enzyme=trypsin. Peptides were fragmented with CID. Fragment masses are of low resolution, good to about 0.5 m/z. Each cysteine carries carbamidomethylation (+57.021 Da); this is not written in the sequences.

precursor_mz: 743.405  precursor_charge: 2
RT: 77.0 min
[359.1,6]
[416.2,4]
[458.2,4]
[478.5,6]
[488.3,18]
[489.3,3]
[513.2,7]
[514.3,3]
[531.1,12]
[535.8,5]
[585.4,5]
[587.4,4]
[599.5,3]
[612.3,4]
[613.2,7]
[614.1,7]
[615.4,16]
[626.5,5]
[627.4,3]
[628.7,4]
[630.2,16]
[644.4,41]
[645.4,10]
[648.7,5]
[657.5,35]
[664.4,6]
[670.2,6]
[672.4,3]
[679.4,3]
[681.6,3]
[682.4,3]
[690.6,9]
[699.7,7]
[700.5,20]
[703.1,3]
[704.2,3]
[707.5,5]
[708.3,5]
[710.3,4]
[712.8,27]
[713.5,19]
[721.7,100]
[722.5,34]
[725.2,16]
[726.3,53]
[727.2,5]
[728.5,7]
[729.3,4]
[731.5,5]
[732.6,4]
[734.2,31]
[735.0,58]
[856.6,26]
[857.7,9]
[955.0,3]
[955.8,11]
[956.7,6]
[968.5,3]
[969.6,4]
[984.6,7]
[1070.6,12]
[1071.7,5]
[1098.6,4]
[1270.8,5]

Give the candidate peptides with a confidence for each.
(carb)-ESGVDVIVGVRQGK, probability 0.85

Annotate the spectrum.
b4 at 416.2, y4 at 488.3, y4 isotope at 489.3, b5-H2O at 513.2, b5-H2O isotope at 514.3, b5 at 531.1, y10^2+ at 535.8, y11^2+ at 585.4, y5 at 587.4, b6-H2O at 612.3, b6 at 630.2, y6 at 644.4, y6 isotope at 645.4, y13^2+ at 657.5, b7-H2O at 725.2, precursor-H2O^2+ at 734.2, y8 at 856.6, y8 isotope at 857.7, y9 at 955.8, y9 isotope at 956.7, y10 at 1070.6, y10 isotope at 1071.7

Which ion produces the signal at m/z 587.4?
m/z 587.4 is due to y5, that is, the last 5 residues (VRQGK), charge 1+.

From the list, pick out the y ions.
y4, y5, y6, y8, y9, y10, y11 and y13.